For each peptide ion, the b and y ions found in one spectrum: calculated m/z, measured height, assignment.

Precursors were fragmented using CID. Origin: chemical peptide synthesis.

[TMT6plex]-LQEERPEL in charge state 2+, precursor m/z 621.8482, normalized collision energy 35
343.254|18 [b(1)]
358.197|18 [y(3)]
443.253|64 [b(5)++]
471.313|18 [b(2)]
491.780|12 [b(6)++]
514.298|21 [y(4)]
556.301|100 [b(7)++]
600.355|100 [b(3)]
643.341|73 [y(5)]
729.398|36 [b(4)]
772.384|9 [y(6)]
885.499|12 [b(5)]
900.442|21 [y(7)]

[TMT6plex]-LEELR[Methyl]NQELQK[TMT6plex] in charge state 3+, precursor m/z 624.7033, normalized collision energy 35
188.642|1 [y(1)++]
343.254|10 [b(1)]
376.276|32 [y(1)]
442.774|10 [b(5)++]
472.297|27 [b(2)]
494.785|2 [y(6)++]
499.795|7 [b(6)++]
504.334|29 [y(2)]
563.825|11 [b(7)++]
579.843|4 [y(7)++]
601.339|86 [b(3)]
617.418|26 [y(3)]
628.346|19 [b(8)++]
636.385|100 [y(8)++]
684.888|10 [b(9)++]
700.907|26 [y(9)++]
714.424|24 [b(4)]
746.461|16 [y(4)]
748.917|23 [b(10)++]
765.428|31 [y(10)++]
874.520|9 [y(5)]
884.540|2 [b(5)]
988.562|10 [y(6)]
998.583|1 [b(6)]
1255.684|3 [b(8)]
1368.768|2 [b(9)]
1496.827|1 [b(10)]

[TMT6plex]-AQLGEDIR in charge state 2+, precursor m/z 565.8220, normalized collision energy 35
175.119|4 [y(1)]
288.203|79 [y(2)]
301.207|2 [b(1)]
403.230|2 [y(3)]
429.266|3 [b(2)]
542.350|3 [b(3)]
599.371|1 [b(4)]
728.414|5 [b(5)]
830.437|1 [y(7)]
843.441|100 [b(6)]
956.525|2 [b(7)]

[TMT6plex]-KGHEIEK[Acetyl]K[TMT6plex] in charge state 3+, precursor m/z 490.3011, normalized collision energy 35
273.694|3 [y(2)++]
276.676|24 [b(3)++]
338.216|5 [y(3)++]
341.198|68 [b(4)++]
358.265|1 [b(1)]
376.276|100 [y(1)]
394.758|7 [y(4)++]
397.740|25 [b(5)++]
415.287|18 [b(2)]
459.279|15 [y(5)++]
462.261|61 [b(6)++]
527.808|10 [y(6)++]
546.381|28 [y(2)]
547.314|37 [b(7)++]
552.346|14 [b(3)]
556.319|2 [y(7)++]
675.424|34 [y(3)]
681.388|6 [b(4)]
788.508|19 [y(4)]
794.472|2 [b(5)]
917.551|3 [y(5)]

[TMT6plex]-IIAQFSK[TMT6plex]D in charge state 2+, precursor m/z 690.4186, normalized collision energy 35
343.254|62 [b(1)]
363.205|2 [y(4)++]
456.338|52 [b(2)]
462.753|4 [y(6)++]
491.303|27 [y(2)]
519.295|7 [y(7)++]
527.375|43 [b(3)]
578.335|42 [y(3)]
623.900|78 [b(7)++]
655.434|56 [b(4)]
725.403|44 [y(4)]
802.502|27 [b(5)]
853.462|31 [y(5)]
889.534|14 [b(6)]
924.499|91 [y(6)]
1037.583|100 [y(7)]

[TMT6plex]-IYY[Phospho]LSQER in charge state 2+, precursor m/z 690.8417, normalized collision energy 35
304.162|16 [y(2)]
316.672|3 [y(5)++]
343.254|37 [b(1)]
432.220|12 [y(3)]
506.318|23 [b(2)]
519.252|18 [y(4)]
632.336|34 [y(5)]
749.347|30 [b(3)]
862.431|55 [b(4)]
875.366|18 [y(6)]
949.463|10 [b(5)]
1038.429|100 [y(7)]
1077.522|29 [b(6)]
1206.565|66 [b(7)]

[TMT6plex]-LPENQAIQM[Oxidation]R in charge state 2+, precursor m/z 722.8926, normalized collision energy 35
343.254|71 [b(1)]
569.350|14 [b(3)]
995.572|14 [b(7)]
1102.531|100 [y(9)]

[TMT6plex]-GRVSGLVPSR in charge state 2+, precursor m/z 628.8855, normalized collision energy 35
262.151|2 [y(2)]
286.182|2 [y(5)++]
287.192|4 [b(1)]
314.692|1 [y(6)++]
343.711|9 [b(5)++]
358.208|3 [y(7)++]
359.204|38 [y(3)]
400.253|9 [b(6)++]
407.743|2 [y(8)++]
443.293|27 [b(2)]
449.787|32 [b(7)++]
458.272|13 [y(4)]
485.793|12 [y(9)++]
498.314|21 [b(8)++]
541.830|26 [b(9)++]
542.361|39 [b(3)]
571.356|17 [y(5)]
686.415|10 [b(5)]
715.410|25 [y(7)]
799.499|20 [b(6)]
814.478|45 [y(8)]
898.567|100 [b(7)]
970.579|2 [y(9)]
995.620|3 [b(8)]
1082.652|52 [b(9)]

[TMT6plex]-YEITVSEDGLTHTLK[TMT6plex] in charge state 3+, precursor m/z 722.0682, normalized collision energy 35
364.237|22 [y(4)++]
376.276|44 [y(1)]
393.234|5 [b(1)]
414.761|13 [y(5)++]
471.303|3 [y(6)++]
489.360|71 [y(2)]
499.813|50 [y(7)++]
522.276|14 [b(2)]
557.327|13 [y(8)++]
590.407|100 [y(3)]
621.848|2 [y(9)++]
635.360|16 [b(3)]
665.364|8 [y(10)++]
727.466|27 [y(4)]
736.408|17 [b(4)]
765.422|8 [y(12)++]
787.899|23 [b(12)++]
821.964|8 [y(13)++]
828.514|31 [y(5)]
835.476|35 [b(5)]
838.422|46 [b(13)++]
886.486|24 [y(14)++]
894.964|14 [b(14)++]
922.508|12 [b(6)]
941.598|2 [y(6)]
998.620|4 [y(7)]
1051.551|11 [b(7)]
1113.646|2 [y(8)]
1166.578|54 [b(8)]
1223.599|23 [b(9)]
1329.721|2 [y(10)]
1336.683|17 [b(10)]
1437.731|15 [b(11)]

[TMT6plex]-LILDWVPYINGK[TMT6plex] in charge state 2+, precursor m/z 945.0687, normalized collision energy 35
343.254|13 [b(1)]
376.276|9 [y(1)]
433.297|8 [y(2)]
456.338|18 [b(2)]
547.340|21 [y(3)]
569.422|14 [b(3)]
603.348|7 [y(8)++]
660.424|8 [y(4)]
684.449|92 [b(4)]
717.403|5 [y(10)++]
773.945|5 [y(11)++]
823.488|7 [y(5)]
870.529|32 [b(5)]
920.540|100 [y(6)]
969.597|45 [b(6)]
1019.609|13 [y(7)]
1205.688|40 [y(8)]
1229.713|9 [b(8)]
1320.715|8 [y(9)]
1342.797|6 [b(9)]
1433.799|11 [y(10)]
1546.883|7 [y(11)]

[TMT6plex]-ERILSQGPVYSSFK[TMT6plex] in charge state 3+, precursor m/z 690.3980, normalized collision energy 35
258.161|2 [b(2)++]
314.703|1 [b(3)++]
359.213|5 [b(1)]
371.245|3 [b(4)++]
376.276|27 [y(1)]
414.761|4 [b(5)++]
478.790|12 [b(6)++]
507.301|26 [b(7)++]
515.314|2 [b(2)]
523.344|41 [y(2)]
528.800|5 [y(7)++]
555.827|32 [b(8)++]
605.361|100 [b(9)++]
610.376|54 [y(3)]
628.398|2 [b(3)]
664.856|6 [y(10)++]
697.408|68 [y(4)]
721.398|9 [y(11)++]
730.409|28 [b(11)++]
741.482|5 [b(4)]
773.925|24 [b(12)++]
828.514|4 [b(5)]
847.459|9 [b(13)++]
855.991|7 [y(13)++]
860.472|70 [y(5)]
956.573|99 [b(6)]
959.540|8 [y(6)]
1013.594|16 [b(7)]
1056.593|8 [y(7)]
1113.614|7 [y(8)]
1209.715|12 [b(9)]
1328.705|1 [y(10)]
1372.779|4 [b(10)]

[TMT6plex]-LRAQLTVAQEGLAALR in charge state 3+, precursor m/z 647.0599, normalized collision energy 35
250.181|5 [b(2)++]
272.184|2 [y(5)++]
285.700|2 [b(3)++]
288.203|5 [y(2)]
343.254|5 [b(1)]
349.729|8 [b(4)++]
359.240|11 [y(3)]
365.216|2 [y(7)++]
406.271|8 [b(5)++]
429.246|2 [y(8)++]
430.277|26 [y(4)]
456.795|60 [b(6)++]
464.764|3 [y(9)++]
499.355|5 [b(2)]
506.329|52 [b(7)++]
514.298|3 [y(10)++]
541.848|54 [b(8)++]
543.361|20 [y(5)]
564.822|5 [y(11)++]
570.393|8 [b(3)]
600.383|100 [y(6)]
605.877|86 [b(9)++]
621.364|9 [y(12)++]
670.398|89 [b(10)++]
685.394|3 [y(13)++]
698.451|65 [b(4)]
720.912|3 [y(14)++]
729.425|71 [y(7)]
755.451|35 [b(12)++]
790.970|65 [b(13)++]
798.963|8 [y(15)++]
811.535|11 [b(5)]
826.488|55 [b(14)++]
857.484|51 [y(8)]
883.030|12 [b(15)++]
912.583|23 [b(6)]
928.521|69 [y(9)]
1011.651|18 [b(7)]
1027.589|17 [y(10)]
1082.688|17 [b(8)]
1128.637|8 [y(11)]
1210.747|3 [b(9)]
1241.721|3 [y(12)]